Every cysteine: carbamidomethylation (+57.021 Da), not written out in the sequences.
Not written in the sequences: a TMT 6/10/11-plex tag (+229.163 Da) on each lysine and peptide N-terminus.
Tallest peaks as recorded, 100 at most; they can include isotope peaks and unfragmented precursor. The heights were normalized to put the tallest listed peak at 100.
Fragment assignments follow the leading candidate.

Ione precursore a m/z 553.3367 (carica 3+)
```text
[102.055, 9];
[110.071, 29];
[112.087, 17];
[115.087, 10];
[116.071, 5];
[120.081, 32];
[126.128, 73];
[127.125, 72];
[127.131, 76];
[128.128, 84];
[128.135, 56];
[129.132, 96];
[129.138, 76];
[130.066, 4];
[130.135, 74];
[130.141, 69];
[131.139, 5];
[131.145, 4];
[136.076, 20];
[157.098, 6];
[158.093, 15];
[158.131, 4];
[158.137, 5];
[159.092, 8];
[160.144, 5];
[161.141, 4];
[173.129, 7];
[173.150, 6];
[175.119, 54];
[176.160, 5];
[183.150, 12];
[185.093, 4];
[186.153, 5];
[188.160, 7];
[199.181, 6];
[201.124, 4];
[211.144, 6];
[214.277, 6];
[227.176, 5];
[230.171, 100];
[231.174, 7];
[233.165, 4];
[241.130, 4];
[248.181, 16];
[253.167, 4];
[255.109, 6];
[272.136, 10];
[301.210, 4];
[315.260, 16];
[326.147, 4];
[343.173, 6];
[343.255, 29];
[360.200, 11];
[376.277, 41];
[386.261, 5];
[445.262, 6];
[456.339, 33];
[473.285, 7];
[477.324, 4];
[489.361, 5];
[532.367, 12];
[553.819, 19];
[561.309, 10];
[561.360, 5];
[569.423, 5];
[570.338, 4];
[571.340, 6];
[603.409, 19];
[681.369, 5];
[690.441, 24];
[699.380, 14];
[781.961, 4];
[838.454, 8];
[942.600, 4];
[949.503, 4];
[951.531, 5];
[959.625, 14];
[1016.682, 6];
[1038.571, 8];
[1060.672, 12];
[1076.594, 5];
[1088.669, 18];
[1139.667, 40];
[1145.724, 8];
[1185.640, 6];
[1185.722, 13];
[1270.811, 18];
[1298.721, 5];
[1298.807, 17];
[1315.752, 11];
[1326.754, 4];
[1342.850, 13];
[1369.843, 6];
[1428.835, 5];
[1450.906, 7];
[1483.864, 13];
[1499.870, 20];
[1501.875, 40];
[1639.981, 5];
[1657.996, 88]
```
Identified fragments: 175.119 y(1) | 360.200 y(3) | 473.285 y(4) | 570.338 y(5) | 699.380 y(6) | 1315.752 y(11) | 343.255 b(1) | 456.339 b(2) | 603.409 b(3) | 690.441 b(4) | 959.625 b(6) | 1088.669 b(7) | 1185.722 b(8) | 1298.807 b(9) | 1369.843 b(10) | 158.093 y(1)-NH3 | 272.136 y(2)-NH3 | 343.173 y(3)-NH3 | 681.369 y(6)-H2O | 838.454 y(7)-NH3 | 951.531 y(8)-NH3 | 1038.571 y(9)-NH3 | 1185.640 y(10)-NH3 | 1298.721 y(11)-NH3 | 942.600 b(6)-NH3 | 315.260 a(1) | 1060.672 a(7) | 1270.811 a(9) | 1657.996 p | 102.055 imm(E) | 112.087 imm(R-NH3) | 120.081 imm(F) | 230.171 whole tag | 126.128 reporter ion | 127.125 reporter ion | 127.131 reporter ion | 128.128 reporter ion | 128.135 reporter ion | 129.132 reporter ion | 129.138 reporter ion | 130.135 reporter ion | 130.141 reporter ion | 131.139 reporter ion | 131.145 reporter ion | 231.174 whole tag iso1
First choice: ILFSIREPIANR 0.99
Modifications: only the fixed ones
Monoisotopic mass: 1656.9878 Da
Share of listed intensity explained: 72%
Cleavages seen: 10 of 11
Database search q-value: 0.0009
Protein match: NAD kinase 2, mitochondrial (NADK2, Q4G0N4)
Protein's organism: Homo sapiens
Neutral mass: 1656.988 Da

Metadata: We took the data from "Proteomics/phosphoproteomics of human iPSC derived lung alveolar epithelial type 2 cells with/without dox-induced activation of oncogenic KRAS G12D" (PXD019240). Species of origin: Homo sapiens. The sample: strain: iPSC line with NKX2-1 GFP and SFTPC tdTomato reporters; material: iPSC-derived alveolar epithelial type 2 cells; genotype: doxycycline-inducible KRAS G12D in AAVS1; extract: whole proteome; tmt mix: doxycycline vs vehicle. Proteins were subjected to digestion with trypsin. MS used: Q Exactive HF-X. These are deconvoluted peaks, so an ion of higher charge, the precursor included, can appear at its 1+ m/z.